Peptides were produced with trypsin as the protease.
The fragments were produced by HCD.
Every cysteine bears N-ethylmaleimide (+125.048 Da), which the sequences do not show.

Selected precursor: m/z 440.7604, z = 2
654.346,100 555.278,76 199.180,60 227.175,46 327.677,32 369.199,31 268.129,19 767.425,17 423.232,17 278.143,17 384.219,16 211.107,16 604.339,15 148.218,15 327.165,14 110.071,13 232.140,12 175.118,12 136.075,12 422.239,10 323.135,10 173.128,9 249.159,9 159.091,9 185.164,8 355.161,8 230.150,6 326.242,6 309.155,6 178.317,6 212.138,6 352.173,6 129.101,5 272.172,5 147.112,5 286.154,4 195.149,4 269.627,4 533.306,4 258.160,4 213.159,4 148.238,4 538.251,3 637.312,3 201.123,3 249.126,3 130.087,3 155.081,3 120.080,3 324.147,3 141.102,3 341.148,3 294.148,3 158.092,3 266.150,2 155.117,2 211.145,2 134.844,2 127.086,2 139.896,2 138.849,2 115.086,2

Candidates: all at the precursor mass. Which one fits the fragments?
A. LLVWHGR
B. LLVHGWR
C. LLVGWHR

The answer is A, LLVWHGR.

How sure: 99%
Labelled peaks: 110.07 [Imm-H]; 158.09 [y1-NH3]; 159.09 [Imm-W]; 175.12 [y1]; 185.16 [int. LV-CO]; 199.18 [a2]; 213.16 [int. LV]; 227.18 [b2]; 232.14 [y2]; 258.16 [int. VW-CO]; 269.63 [y4-NH3++]; 278.14 [y4++]; 286.15 [int. VW]; 324.15 [int. WH]; 326.24 [b3]; 327.68 [y5++]; 352.17 [y3-NH3]; 369.20 [y3]; 384.22 [y6++]; 538.25 [y4-NH3]; 555.28 [y4]; 654.35 [y5]; 767.43 [y6]